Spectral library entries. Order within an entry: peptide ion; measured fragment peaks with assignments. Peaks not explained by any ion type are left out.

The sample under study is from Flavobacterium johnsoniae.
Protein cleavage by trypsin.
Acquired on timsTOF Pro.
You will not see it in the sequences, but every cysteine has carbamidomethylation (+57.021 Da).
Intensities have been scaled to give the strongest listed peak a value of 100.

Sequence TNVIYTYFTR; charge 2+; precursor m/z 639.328
1062.559   38% y8
963.495   65% y7
946.456   3% y7-NH3
850.409   100% y6
687.344   52% y5
670.318   3% y5-NH3
591.307   6% b5
586.292   9% y4
575.249   3% int YTYF
428.251   4% b4
423.242   9% y3
406.204   6% y3-NH3
315.166   35% b3
298.142   5% b3-NH3
287.170   4% a3
258.154   3% y2-H2O
216.095   11% b2
How sure: confident

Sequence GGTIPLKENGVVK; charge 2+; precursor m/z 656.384
1311.764   100% precursor
1066.596   1% b11
1049.558   1% b11-NH3
983.591   62% y9
966.574   1% y9-NH3
950.508   1% b10-NH3
886.529   2% y8
778.448   1% b8-H2O
773.455   2% y7
648.374   2% precursor-NH3 2+ isotope
647.878   2% precursor-NH3 2+
627.345   2% y6-H2O
599.365   3% y11 2+
548.841   1% y10 2+
521.309   3% b6-H2O
329.184   2% b4
311.173   9% b4-H2O
How sure: confident